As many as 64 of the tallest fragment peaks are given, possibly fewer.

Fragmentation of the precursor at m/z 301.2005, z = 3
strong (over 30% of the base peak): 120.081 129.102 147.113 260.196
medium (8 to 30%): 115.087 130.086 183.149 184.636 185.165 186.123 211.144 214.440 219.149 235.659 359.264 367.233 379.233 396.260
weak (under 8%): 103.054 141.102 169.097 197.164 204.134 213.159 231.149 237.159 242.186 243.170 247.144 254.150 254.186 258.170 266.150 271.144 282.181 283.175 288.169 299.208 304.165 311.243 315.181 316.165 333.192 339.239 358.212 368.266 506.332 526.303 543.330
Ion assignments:
* 147.113 = y_1 +K
* 260.196 = y_2 +L
* 359.264 = y_3 +V
* 506.332 = y_4 +F
* 186.123 = b_2 +GK
* 283.175 = b_3 +P
* 396.260 = b_4 +I
* 543.330 = b_5 +F
* 129.102 = y_1-H2O
* 130.086 = y_1-NH3
* 242.186 = y_2-H2O
* 243.170 = y_2-NH3
* 169.097 = b_2-NH3
* 266.150 = b_3-NH3
* 379.233 = b_4-NH3
* 526.303 = b_5-NH3
* 368.266 = a_4
* 183.149 = int(PI-CO)
* 185.165 = int(VL-CO)
* 211.144 = int(PI)
* 213.159 = int(VL)
* 219.149 = int(FV-CO)
* 247.144 = int(FV)
* 339.239 = int(KPI)
* 358.212 = int(PIF)
* 120.081 = Imm-F
Suggested sequence: GKPIFVLK [99%]
Calculated monoisotopic mass: 900.5797 Da
Bond coverage: 6 of 7
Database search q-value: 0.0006

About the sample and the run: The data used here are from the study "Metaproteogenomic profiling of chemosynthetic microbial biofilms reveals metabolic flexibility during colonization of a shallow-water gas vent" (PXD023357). Sample details: organism: microbial mat metagenome (Epsilon- and Gammaproteobacteria); material: filamentous microbial biofilm; setting: shallow-water marine gas vent, about 3 m depth; extract: total protein, Laemmli buffer and urea, in-gel trypsin digest; method: label-free nanoLC-MS/MS, C18, Q Exactive HF, data-dependent acquisition. The enzyme used for digestion was trypsin.